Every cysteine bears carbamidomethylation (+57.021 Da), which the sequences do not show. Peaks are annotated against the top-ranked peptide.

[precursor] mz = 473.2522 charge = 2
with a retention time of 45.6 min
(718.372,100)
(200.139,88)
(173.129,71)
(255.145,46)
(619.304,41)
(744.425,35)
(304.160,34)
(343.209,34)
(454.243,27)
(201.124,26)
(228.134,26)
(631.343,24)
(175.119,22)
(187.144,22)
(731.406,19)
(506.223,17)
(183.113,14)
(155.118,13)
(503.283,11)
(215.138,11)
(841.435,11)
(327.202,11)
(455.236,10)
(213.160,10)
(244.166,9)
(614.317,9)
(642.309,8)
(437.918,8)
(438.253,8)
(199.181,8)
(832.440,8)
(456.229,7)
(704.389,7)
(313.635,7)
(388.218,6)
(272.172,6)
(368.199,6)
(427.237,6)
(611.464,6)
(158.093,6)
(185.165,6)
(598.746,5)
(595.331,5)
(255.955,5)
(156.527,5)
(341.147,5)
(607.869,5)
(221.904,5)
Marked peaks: 175.12 [y1 +R], 304.16 [y2 +E], 506.22 [y4 +SD], 619.30 [y5 +L], 718.37 [y6 +V], 228.13 [b2 +NI], 327.20 [b3 +V], 158.09 [y1-NH3], 200.14 [a2]
ID: NIVLSDER - 98%
Mods: none
Precursor mass error: -3.0 ppm
Share of listed intensity explained: 39%
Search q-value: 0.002
Protein match: Leucine--tRNA ligase subunit beta (leuS', O67646)
Protein positions: 256-263
Organism: Aquifex aeolicus
Measured neutral mass: 944.490 Da

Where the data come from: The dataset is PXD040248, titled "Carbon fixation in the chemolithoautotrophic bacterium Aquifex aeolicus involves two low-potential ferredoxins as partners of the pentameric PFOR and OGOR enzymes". The sample was taken from Aquifex aeolicus. Digested with trypsin. Instrument used: Q Exactive. Fragmentation used: HCD.